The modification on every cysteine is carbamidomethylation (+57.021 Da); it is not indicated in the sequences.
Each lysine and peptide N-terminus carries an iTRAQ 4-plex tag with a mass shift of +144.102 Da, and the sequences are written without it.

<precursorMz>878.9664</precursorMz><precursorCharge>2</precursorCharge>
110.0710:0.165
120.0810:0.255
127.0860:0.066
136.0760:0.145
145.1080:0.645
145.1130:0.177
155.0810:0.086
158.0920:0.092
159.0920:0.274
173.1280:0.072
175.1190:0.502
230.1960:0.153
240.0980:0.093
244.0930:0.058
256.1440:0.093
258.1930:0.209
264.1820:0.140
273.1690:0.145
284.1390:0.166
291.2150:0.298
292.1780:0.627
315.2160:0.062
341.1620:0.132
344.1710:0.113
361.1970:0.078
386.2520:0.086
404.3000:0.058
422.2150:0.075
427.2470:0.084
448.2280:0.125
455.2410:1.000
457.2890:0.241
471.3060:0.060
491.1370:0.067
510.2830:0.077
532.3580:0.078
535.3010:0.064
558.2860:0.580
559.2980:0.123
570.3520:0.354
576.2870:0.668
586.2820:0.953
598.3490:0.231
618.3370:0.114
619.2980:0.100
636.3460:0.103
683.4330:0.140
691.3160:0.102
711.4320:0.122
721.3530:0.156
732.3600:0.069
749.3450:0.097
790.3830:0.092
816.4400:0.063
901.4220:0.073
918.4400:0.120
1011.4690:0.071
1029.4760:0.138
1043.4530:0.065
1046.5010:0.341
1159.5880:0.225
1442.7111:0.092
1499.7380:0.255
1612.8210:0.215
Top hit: LGPWIQQVDQSWR [99%]
PTMs: only the fixed ones
Theoretical neutral mass: 1755.9178 Da
Precursor error: +0.2 ppm
Intensity explained: 47%
Bonds covered: 11 of 12
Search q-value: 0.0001
Residues whose order the peaks leave open: P3-W4
Marked peaks:
| m/z | ion |
|---|---|
| 145.1080 | whole tag |
| 158.0920 | y1-NH3 |
| 159.0920 | immonium W |
| 175.1190 | y1 |
| 230.1960 | a1 |
| 258.1930 | b1 |
| 315.2160 | b2 |
| 341.1620 | internal GPW |
| 344.1710 | y2-NH3 |
| 361.1970 | y2 |
| 448.2280 | y3 |
| 558.2860 | y4-H2O |
| 570.3520 | a4 |
| 576.2870 | y4 |
| 598.3490 | b4 |
| 683.4330 | a5 |
| 691.3160 | y5 |
| 711.4320 | b5 |
| 790.3830 | y6 |
| 901.4220 | y7-NH3 |
| 918.4400 | y7 |
| 1029.4760 | y8-NH3 |
| 1046.5010 | y8 |
| 1159.5880 | y9 |
| 1442.7111 | y11 |
| 1499.7380 | y12 |

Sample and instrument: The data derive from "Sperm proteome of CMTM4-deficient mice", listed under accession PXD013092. This sample is of Mus musculus origin. The enzyme used for digestion was trypsin. MS/MS acquired on Q Exactive.